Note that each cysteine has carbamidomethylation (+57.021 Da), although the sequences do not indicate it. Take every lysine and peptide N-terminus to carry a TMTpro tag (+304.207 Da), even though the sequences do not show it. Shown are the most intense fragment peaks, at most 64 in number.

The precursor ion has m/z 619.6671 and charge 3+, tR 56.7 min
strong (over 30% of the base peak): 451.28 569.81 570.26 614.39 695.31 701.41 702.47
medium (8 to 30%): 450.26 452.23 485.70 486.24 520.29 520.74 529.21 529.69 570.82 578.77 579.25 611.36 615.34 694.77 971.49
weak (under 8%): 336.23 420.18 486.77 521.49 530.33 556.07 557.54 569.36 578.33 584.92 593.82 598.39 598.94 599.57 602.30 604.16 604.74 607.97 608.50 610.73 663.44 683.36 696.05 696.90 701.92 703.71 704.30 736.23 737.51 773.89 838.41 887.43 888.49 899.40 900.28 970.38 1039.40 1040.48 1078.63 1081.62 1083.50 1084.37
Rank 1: DGSTAYASVSYK
Est. probability: 99%
Modifications: only the fixed ones
Elemental formula: C70[13C]14H131N15[15N]4O27
Calculated mass: 1855.9813 Da
Bond coverage: 7 of 11
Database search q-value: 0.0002
Protein: Putative drug exporters of the RND superfamily (KY5_3366c, A0A291QAA9)
Observed mass: 1855.979 Da
Fragment assignments: b1 (420.18), b6++ (450.26), y1 (451.28), y1 13C (452.23), b7++ (485.70), b8-H2O++ (520.29), b8++ (529.21), b9-H2O++ (569.81), b9++ (578.77), y2 (614.39), y2 13C (615.34), y3-H2O (683.36), b11-H2O++ (694.77), y3 (701.41), y5 (887.43), b6 (899.40), b6 13C (900.28), b7 (970.38)

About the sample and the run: Biological source: Streptomyces formicae. Sample details: material: whole-cell biomass; medium: SFM agar; time: 5 days growth. Proteins were subjected to digestion with trypsin. These are CID spectra acquired on Orbitrap Eclipse. Fragment masses are of low resolution, good to about 0.5 m/z.